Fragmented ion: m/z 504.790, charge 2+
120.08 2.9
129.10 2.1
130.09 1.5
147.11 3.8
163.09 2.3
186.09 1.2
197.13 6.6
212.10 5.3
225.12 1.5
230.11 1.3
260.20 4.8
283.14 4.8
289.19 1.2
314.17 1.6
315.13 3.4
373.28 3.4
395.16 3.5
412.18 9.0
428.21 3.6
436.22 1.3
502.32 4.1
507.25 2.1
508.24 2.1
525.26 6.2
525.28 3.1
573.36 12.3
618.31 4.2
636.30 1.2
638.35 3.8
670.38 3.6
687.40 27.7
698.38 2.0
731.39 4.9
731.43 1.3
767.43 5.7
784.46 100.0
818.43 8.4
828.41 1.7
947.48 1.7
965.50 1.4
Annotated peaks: y1 +K (147.11), y2 +L (260.20), y3 +I (373.28), y4 +E (502.32), y5 +A (573.36), y6 +N (687.40), y7 +P (784.46), b2 +(-17.03)-QI (225.12), b4 +PN (436.22), b5 +A (507.25), b6 +E (636.30), y1-H2O (129.10), y1-NH3 (130.09), y6-NH3 (670.38), y7-NH3 (767.43), a2 (197.13), internal-NA (186.09), internal-PN (212.10), internal-PNA (283.14), internal-NAE (315.13), internal-PNAE (412.18), internal-NAEI (428.21), internal-PNAEIL (638.35)
Potential peptides:
* (-17.03)-QIPNAEILK - 0.99
Mods: cyclisation to pyroglutamate on the N-terminus
Explained intensity: 81%
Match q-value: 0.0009
Order not shown by the fragments: Q1-I2

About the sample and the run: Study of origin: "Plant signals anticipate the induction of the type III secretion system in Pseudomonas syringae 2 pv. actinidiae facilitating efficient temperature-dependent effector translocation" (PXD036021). Organism(s): Pseudomonas syringae. Peptides were generated by digestion with trypsin. The peptides were measured on TripleTOF 5600.